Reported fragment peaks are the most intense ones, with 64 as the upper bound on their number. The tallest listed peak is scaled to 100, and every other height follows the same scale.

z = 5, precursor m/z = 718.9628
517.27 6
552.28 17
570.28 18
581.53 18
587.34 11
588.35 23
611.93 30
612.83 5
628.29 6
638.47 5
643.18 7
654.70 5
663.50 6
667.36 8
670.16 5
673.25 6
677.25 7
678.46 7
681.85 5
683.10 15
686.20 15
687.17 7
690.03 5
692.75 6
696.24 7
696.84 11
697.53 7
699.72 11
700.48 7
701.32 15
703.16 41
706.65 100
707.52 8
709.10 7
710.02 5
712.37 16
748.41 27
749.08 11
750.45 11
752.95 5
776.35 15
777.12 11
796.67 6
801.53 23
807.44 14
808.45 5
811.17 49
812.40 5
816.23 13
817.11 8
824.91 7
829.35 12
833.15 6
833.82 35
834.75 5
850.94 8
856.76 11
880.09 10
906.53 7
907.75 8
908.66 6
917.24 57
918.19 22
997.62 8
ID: NMKVLPGM[Oxidation]HHPIQMKPADSEKNNAVEDRKLF, toss-up, 45% / NM[Oxidation]KVLPGMHHPIQMKPADSEKNNAVEDRKLF, toss-up, 45% / NMKVLPGMHHPIQM[Oxidation]KPADSEKNNAVEDRKLF, long shot, 5%
The fragments leave the site open.
Measured neutral mass: 3589.778 Da
Annotated peaks (top candidate): 807.44 is y6 | 906.53 is y7 | 917.24 is y16 2+ | 611.93 is y16 3+ | 811.17 is y21 3+ | 856.76 is y22 3+ | 581.53 is b10 2+ | 750.45 is b13 2+ | 816.23 is b14 2+ | 880.09 is b15 2+ | 808.45 is y6 iso1

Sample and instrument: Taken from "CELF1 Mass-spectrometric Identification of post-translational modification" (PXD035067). The sample was sourced from Homo sapiens. Sample conditions: strain: MCF-10A; material: cells, GFP-CELF1 immunoprecipitate gel band; genotype: overexpression of GFP-tagged wild-type CELF1; extract: chymotrypsin digest. Peptides were produced with chymotrypsin as the protease. Mass spectrometer Orbitrap Fusion Lumos, fragmentation CID. Fragments were measured at unit resolution, so match them within 0.5 m/z.